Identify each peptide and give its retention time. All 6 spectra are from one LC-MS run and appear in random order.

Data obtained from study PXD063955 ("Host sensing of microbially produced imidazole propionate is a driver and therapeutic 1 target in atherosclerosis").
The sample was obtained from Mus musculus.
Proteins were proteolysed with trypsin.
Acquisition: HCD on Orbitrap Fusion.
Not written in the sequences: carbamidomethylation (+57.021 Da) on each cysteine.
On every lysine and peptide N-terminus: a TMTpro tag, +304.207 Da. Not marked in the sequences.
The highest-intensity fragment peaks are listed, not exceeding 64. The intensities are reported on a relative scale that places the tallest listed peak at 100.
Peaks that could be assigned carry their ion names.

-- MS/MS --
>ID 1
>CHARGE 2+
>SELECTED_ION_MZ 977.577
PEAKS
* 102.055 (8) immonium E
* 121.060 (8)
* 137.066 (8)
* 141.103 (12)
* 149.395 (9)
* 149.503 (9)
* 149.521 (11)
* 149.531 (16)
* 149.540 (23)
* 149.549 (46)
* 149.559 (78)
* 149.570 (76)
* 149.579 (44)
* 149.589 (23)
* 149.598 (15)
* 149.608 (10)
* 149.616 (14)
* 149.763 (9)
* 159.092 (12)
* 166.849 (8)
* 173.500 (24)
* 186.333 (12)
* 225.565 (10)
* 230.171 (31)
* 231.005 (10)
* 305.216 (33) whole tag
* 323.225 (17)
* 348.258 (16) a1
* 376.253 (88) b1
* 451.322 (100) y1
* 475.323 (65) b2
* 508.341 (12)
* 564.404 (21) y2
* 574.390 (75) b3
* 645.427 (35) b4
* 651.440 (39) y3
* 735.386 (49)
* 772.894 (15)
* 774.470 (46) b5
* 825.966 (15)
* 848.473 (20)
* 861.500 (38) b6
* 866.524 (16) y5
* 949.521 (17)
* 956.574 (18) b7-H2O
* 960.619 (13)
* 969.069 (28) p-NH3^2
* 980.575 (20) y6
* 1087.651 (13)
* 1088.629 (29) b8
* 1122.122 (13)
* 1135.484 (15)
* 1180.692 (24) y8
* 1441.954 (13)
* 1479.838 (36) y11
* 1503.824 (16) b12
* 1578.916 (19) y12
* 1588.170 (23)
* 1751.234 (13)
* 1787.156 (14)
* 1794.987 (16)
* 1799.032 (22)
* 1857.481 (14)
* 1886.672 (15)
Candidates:
1) AVVAESLNNTSIK (confidence 99%)
Eluted at 133.7 min

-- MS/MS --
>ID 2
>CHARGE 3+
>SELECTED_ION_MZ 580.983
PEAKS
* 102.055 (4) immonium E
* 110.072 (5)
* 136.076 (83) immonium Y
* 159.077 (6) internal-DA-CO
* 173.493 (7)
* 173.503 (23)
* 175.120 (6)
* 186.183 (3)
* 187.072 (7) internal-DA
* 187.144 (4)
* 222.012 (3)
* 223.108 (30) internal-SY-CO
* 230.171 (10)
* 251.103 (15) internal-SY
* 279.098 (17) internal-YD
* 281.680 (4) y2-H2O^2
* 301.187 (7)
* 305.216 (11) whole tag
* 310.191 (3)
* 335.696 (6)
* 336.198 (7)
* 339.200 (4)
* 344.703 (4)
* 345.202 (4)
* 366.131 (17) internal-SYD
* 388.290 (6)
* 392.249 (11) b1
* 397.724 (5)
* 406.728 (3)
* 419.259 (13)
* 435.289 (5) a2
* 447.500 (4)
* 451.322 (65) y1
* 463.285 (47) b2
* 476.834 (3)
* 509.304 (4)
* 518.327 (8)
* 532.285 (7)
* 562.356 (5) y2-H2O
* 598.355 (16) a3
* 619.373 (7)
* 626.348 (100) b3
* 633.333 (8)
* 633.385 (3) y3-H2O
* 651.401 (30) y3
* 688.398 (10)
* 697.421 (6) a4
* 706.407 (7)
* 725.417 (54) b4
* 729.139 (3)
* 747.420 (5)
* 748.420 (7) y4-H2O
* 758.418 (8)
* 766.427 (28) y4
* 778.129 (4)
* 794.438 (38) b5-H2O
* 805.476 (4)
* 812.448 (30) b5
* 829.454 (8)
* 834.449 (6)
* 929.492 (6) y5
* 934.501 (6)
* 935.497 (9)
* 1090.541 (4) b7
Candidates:
1) SAYVSYDAEK (confidence 99%)
Apparently also in the isolation window: NVTSVTSLTTQQR (3+, m/z 580.33): y1 175.12, b2 518.33, y4 532.29, b3 619.37, y5 633.33, b4 706.41, b5 805.48, y8 934.50
Eluted at 84.7 min

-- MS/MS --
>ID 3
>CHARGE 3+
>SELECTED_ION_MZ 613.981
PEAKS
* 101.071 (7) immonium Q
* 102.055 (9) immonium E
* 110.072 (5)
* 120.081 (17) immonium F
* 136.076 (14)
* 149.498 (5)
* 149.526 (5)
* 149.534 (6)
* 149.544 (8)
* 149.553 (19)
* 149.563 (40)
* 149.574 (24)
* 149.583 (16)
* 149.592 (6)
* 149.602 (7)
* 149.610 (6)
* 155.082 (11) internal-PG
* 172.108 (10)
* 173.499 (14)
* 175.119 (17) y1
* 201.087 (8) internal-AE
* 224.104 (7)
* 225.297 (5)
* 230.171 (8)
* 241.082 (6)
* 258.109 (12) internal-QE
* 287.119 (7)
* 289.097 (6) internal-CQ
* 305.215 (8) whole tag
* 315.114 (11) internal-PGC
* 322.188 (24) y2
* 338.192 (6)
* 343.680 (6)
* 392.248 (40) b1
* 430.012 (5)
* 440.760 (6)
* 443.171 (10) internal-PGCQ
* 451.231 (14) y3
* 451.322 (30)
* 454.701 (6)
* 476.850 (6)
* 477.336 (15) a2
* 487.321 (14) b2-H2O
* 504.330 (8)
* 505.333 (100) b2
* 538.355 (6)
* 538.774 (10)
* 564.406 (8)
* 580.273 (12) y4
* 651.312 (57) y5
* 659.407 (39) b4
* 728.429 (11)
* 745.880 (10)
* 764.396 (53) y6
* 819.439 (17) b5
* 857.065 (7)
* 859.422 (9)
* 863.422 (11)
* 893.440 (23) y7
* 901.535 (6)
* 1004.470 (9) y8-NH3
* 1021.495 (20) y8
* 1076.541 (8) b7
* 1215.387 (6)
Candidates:
1) SLPGCQEIAEEFR (confidence 99%)
Eluted at 156.7 min

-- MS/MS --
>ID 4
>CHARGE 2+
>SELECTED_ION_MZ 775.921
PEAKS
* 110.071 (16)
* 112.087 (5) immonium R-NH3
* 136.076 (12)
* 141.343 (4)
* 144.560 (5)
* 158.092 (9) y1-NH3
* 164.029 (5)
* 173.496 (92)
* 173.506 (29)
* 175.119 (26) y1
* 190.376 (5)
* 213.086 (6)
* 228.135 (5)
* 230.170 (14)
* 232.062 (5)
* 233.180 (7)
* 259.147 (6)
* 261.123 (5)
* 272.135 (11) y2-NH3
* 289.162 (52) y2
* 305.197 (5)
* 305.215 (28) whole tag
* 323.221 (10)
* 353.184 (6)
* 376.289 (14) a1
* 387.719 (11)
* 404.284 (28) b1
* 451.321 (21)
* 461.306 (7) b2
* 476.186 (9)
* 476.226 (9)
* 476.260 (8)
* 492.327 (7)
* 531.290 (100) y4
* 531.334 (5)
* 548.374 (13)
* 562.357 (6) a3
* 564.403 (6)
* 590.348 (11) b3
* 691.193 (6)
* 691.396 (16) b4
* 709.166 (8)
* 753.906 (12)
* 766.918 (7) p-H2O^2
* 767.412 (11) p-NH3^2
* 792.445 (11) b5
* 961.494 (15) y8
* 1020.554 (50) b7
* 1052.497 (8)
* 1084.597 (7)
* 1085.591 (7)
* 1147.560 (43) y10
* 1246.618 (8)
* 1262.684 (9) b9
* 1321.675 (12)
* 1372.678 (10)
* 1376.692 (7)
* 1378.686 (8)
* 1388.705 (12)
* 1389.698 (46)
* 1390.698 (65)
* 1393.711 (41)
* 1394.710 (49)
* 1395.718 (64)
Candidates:
1) VGETTIDLENR (confidence 99%)
Eluted at 97.9 min

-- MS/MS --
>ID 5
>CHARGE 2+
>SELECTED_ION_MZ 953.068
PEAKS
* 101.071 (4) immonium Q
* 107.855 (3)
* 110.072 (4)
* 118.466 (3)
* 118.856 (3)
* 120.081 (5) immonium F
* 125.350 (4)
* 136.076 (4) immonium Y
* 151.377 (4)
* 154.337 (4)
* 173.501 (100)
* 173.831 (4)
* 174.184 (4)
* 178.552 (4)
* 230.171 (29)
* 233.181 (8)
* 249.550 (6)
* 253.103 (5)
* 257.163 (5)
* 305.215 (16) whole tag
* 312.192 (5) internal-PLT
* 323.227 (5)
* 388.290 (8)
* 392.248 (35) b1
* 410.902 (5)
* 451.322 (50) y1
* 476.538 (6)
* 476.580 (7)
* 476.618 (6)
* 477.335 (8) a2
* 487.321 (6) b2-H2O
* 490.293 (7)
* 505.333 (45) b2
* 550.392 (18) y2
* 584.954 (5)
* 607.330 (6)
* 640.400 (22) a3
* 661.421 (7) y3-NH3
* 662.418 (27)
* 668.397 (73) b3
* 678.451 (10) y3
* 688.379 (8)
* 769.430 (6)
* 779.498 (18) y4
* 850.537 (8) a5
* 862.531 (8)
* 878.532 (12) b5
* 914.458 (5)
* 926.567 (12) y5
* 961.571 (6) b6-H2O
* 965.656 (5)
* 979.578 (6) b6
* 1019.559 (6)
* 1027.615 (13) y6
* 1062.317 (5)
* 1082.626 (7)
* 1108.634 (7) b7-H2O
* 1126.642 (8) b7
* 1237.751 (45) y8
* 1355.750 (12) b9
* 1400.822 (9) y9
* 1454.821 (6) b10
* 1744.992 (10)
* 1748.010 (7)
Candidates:
1) SLYPLTFTQVK (confidence 99%)
Eluted at 224.4 min

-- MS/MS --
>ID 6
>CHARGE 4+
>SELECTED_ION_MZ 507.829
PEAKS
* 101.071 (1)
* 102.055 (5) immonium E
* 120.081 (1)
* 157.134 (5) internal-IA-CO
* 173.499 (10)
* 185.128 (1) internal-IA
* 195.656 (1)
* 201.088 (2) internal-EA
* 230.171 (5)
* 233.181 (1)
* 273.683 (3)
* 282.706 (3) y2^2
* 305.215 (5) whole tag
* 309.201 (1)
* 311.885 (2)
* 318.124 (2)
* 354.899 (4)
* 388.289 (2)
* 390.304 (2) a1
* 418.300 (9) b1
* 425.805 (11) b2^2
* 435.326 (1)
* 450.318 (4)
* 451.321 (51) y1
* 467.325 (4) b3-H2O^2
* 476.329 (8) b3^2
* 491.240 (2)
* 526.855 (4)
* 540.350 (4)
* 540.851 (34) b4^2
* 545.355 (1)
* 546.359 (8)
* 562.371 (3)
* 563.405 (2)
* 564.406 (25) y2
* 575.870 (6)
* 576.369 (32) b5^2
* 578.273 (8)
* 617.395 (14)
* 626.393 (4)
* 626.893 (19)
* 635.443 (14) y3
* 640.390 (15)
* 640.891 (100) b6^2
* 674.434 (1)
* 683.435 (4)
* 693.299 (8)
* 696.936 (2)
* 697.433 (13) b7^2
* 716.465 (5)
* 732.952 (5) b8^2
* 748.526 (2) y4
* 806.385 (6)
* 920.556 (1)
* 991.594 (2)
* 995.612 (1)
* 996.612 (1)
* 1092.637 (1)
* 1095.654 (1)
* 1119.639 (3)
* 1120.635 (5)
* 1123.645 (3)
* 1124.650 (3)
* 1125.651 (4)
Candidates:
1) LKTEAEIALK (confidence 99%)
Eluted at 132.3 min